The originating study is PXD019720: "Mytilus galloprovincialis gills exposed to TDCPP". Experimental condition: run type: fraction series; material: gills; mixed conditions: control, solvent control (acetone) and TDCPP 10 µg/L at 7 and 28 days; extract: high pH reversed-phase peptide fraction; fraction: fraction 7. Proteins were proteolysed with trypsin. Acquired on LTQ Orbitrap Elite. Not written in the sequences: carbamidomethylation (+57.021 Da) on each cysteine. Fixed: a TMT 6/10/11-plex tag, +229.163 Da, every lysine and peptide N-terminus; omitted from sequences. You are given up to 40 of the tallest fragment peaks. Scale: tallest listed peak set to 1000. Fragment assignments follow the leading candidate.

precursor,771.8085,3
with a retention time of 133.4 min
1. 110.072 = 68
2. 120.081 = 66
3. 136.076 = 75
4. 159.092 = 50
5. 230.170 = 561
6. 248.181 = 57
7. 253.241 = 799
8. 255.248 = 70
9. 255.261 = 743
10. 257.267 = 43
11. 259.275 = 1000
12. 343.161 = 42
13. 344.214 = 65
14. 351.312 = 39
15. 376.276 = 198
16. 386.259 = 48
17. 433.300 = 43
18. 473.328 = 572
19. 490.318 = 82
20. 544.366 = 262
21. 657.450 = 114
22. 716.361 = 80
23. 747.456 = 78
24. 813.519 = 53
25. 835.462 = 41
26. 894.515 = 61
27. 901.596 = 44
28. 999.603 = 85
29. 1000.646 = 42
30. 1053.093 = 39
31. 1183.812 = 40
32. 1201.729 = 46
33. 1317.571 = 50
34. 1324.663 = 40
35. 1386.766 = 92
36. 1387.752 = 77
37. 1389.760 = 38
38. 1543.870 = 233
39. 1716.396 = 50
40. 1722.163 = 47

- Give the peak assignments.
  376.276: y1+, 473.328: y2+, 544.366: y3+, 657.450: y4+, 999.603: y7+, 386.259: b2+, 1000.646: b6+, 1201.729: b8+, 1543.870: b11+, 813.519: b4-NH3+, 343.161: int IND, 230.170: cleaved tag

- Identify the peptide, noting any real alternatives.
  GVSKAVSNINDIIAPK
Match confidence: almost certain, 99%
Other contenders: -